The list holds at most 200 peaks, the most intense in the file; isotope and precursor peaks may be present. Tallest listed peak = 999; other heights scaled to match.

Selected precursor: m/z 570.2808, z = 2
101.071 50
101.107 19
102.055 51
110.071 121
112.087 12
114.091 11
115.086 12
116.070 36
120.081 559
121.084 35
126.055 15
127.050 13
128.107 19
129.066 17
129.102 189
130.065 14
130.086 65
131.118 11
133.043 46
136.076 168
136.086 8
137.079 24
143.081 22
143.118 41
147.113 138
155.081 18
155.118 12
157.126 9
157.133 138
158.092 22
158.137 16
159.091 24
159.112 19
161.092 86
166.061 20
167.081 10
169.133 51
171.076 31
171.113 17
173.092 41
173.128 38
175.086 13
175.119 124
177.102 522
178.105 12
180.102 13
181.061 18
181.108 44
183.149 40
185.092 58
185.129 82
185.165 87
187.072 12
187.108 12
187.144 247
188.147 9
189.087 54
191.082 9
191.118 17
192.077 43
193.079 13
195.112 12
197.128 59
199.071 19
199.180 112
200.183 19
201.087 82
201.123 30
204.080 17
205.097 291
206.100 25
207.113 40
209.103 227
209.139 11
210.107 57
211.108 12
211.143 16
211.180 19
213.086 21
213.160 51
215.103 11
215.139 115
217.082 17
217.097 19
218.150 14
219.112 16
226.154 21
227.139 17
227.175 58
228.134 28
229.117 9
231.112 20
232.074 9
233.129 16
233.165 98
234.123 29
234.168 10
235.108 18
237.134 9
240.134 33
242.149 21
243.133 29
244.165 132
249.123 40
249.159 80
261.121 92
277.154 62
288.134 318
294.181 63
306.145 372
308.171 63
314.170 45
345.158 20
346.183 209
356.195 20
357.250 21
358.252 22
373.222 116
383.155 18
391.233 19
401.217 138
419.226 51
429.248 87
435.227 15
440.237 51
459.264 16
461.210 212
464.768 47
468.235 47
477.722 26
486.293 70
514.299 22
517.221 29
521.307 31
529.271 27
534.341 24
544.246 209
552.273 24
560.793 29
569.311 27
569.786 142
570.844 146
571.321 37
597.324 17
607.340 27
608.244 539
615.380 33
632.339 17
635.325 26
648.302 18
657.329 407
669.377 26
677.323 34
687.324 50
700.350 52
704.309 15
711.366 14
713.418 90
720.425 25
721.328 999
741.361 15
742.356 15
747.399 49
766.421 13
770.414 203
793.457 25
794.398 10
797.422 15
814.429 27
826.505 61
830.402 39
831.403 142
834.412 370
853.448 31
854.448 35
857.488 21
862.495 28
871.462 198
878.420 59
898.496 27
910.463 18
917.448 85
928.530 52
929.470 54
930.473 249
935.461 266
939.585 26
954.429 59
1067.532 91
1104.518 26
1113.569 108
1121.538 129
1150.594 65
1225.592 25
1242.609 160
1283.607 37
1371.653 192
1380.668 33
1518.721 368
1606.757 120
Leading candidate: GFTLLM(+15.99)DGNR
Assignment confidence: very high, 99%
Mods: oxidation on M6
Calculated mass: 1138.5441 Da
Error: +2.6 ppm
Explained intensity: 48%
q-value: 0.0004
Precursor neutral mass: 1138.547 Da
Order taken from the database: G1-F2, G8-N9
Peak annotations: y1 175.119 | y3 346.183 | y4 461.210 | y5 608.244 | y6 721.328 | y7 834.412 | y8 935.461 | y8++ 468.235 | b2 205.097 | b3 306.145 | b4 419.226 | y1-NH3 158.092 | y5-CH4SO 544.246 | y6-CH4SO 657.329 | y6-NH3 704.309 | y7-CH4SO 770.414 | y8-CH4SO 871.462 | y8-H2O 917.448 | b3-H2O 288.134 | b4-H2O 401.217 | b5-H2O 514.299 | a2 177.102 | a4 391.233 | int(TL-CO) 187.144 | int(TL-H2O) 197.128 | int(LL-CO) 199.180 | int(TL) 215.139 | int(LL) 227.175 | int(FT-H2O) 231.112 | int(FT) 249.123 | imm R-NH3 112.087 | imm F 120.081 | imm F 13C 121.084 | a2 13C 178.105 | int(TL-CO) 13C 188.147 | int(LL-CO) 13C 200.183 | b2 13C 206.100

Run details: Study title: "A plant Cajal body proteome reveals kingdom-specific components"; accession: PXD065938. The sample derives from Nicotiana benthamiana. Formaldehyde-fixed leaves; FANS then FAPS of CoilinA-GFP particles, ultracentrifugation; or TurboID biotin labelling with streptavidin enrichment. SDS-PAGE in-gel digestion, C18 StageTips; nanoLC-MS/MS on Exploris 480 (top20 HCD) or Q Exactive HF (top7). Experimental condition: material: leaf nuclear fractions and isolated Cajal bodies; extract: fluorescence-activated sorted nuclei and particles, crosslink reversed; method: label-free, Orbitrap Exploris 480, top20 HCD; pooled peak list. Enzyme: trypsin. Processing: isotope clusters collapsed and converted to charge 1; other peaks left as measured.